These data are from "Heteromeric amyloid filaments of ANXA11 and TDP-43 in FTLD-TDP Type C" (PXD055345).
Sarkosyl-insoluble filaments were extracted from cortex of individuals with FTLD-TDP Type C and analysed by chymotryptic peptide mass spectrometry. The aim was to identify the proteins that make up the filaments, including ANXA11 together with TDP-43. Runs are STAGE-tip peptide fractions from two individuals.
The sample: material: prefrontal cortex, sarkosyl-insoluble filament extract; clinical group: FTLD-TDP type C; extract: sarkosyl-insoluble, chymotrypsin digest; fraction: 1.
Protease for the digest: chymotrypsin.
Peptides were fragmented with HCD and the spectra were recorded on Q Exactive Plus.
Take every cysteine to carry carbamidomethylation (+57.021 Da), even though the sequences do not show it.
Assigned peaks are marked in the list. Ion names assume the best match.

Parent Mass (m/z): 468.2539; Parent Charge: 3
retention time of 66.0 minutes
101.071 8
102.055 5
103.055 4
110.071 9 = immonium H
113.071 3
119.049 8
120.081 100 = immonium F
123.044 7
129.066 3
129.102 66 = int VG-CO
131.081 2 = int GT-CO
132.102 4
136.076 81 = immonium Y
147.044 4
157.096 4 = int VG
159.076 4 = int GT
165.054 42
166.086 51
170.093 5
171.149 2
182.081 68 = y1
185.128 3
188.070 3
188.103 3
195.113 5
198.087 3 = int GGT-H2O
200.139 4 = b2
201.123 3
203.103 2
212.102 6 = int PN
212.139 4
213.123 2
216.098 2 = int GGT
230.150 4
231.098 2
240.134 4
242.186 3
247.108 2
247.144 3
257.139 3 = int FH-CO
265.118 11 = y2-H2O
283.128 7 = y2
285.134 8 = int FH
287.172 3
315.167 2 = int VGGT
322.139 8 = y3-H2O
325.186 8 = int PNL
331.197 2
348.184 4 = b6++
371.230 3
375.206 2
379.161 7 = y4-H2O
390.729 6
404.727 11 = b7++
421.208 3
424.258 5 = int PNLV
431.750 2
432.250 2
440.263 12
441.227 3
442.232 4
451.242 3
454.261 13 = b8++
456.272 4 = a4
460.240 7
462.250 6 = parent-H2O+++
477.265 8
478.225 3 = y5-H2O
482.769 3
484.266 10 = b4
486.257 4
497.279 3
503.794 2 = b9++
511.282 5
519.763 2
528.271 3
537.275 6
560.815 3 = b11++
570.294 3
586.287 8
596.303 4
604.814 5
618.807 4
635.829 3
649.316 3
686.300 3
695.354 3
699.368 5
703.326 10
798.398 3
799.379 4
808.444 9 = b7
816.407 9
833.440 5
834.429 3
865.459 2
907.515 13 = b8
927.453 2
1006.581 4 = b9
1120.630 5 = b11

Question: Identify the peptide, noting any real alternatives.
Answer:
- AKFHPNLVVGGTY, confident, 99%
Looks chimeric with: KTTEQDLKEYF (3+), giving y1 166.086 | b2 230.150 | b3 331.197 | b4 460.240 | y4 586.287 | y5 699.368 | b6 703.326 | b7 816.407